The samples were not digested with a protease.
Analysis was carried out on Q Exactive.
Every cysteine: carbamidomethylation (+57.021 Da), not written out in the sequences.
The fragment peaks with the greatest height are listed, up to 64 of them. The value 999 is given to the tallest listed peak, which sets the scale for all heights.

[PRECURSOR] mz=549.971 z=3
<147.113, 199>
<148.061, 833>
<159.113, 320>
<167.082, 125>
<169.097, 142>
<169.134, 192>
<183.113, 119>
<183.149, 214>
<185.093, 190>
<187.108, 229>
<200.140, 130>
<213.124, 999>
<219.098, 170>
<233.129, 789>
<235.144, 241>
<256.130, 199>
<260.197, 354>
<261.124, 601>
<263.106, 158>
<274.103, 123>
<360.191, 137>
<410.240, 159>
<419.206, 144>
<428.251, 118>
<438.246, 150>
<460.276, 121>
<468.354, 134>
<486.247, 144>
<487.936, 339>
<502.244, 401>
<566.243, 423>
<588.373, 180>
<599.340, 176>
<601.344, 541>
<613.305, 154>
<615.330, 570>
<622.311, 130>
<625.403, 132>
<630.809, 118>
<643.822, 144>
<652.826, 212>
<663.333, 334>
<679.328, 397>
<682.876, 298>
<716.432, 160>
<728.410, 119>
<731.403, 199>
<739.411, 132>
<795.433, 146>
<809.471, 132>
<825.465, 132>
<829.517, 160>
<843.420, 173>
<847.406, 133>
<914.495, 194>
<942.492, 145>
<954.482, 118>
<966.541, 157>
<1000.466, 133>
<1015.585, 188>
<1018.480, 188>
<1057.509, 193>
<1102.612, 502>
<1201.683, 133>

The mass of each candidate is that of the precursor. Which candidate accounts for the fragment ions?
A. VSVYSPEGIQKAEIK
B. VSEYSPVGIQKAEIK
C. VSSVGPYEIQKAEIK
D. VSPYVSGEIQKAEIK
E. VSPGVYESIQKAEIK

D = VSPYVSGEIQKAEIK. Matched b and y ions per candidate: 9 for A, 9 for B, 8 for C, 13 for D and 9 for E.

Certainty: 99%
Peak assignments: {"147.113": "y1", "159.113": "a2", "169.097": "b2-H2O", "187.108": "b2", "260.197": "y2", "274.103": "SGE internal", "360.191": "PYV internal", "460.276": "y4", "487.936": "y13+++", "588.373": "y5", "601.344": "y11++", "682.876": "y12++", "716.432": "y6", "731.403": "y13++", "829.517": "y7", "1015.585": "y9", "1102.612": "y10", "1201.683": "y11"}